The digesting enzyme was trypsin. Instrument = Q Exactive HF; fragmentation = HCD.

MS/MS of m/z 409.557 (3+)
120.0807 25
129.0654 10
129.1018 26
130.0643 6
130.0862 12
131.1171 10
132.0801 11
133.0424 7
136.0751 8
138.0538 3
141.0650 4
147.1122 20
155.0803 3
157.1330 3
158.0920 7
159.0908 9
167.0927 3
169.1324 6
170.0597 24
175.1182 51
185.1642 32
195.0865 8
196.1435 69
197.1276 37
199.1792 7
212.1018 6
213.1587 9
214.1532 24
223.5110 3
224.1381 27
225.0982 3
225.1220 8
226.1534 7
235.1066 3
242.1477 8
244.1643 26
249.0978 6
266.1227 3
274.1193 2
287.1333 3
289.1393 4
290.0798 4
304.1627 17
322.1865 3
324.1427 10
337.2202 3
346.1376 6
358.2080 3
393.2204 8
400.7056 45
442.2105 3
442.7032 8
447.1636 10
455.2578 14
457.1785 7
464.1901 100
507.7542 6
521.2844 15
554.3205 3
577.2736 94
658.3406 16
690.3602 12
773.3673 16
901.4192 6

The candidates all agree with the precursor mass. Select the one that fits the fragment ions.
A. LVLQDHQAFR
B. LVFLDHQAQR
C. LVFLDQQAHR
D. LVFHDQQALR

A fits best. b and y ions that find a matching peak: 9 for A, 3 for B, 3 for C and 3 for D.

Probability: 0.99
Peak assignments:
y1: 175.12
a2: 185.16
immonium F: 120.08
y6: 773.37
y5: 658.34
y4: 521.28
b2: 213.16
y7-NH3++: 442.70
y3: 393.22
y1-NH3: 158.09
y7: 901.42
y8++: 507.75
y2: 322.19
y7-H2O++: 442.21